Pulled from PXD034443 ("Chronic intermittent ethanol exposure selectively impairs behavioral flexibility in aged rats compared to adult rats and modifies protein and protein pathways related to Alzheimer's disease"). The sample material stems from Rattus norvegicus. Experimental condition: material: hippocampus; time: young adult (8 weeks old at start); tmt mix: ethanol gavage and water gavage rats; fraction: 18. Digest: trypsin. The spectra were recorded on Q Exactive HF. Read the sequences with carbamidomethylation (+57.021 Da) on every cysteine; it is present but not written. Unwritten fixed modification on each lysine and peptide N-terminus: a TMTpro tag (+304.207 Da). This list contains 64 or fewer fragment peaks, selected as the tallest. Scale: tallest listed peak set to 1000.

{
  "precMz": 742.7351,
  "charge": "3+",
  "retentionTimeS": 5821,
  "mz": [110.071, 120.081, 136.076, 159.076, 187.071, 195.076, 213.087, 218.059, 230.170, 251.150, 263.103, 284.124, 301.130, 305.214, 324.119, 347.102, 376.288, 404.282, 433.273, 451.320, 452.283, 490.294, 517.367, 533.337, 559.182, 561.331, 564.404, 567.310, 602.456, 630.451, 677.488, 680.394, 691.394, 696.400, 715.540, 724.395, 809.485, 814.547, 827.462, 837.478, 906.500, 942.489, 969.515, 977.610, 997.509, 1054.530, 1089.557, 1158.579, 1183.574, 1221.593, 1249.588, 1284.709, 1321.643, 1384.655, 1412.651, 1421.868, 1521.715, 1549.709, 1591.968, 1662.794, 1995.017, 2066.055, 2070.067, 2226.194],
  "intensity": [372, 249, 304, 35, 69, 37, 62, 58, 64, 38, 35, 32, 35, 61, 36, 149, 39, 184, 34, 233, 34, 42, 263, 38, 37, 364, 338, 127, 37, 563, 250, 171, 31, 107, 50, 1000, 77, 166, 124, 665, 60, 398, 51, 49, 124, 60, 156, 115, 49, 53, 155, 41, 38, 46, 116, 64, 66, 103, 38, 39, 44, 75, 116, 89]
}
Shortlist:
1. FDLFDFCYHLLK (0.99)
PTMs: only the fixed ones | Precursor error: -0.3 ppm | Bond coverage: 11 of 11 | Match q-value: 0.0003 | Protein match: Cytoplasmic FMR1-interacting protein (Cyfip2, A0A0G2JT63) | Location: 1198-1209 | Organism: Rattus norvegicus | Observed mass: 2225.183 Da
Assignments: 942.489 b5; 110.071 imm(H); 564.404 y2; 136.076 imm(Y); 677.488 y3; 120.081 imm(F); 451.320 y1; 680.394 b3; 814.547 y4; 1089.557 b6; 1249.588 b7; 567.310 b2; 827.462 b4; 1412.651 b8; 1549.709 b9; 2226.194 p; 1521.715 a9; 305.214 tag ion; 1221.593 a7; 977.610 y5; 1384.655 a8; 1284.709 y7; 1662.794 b10; 452.283 b1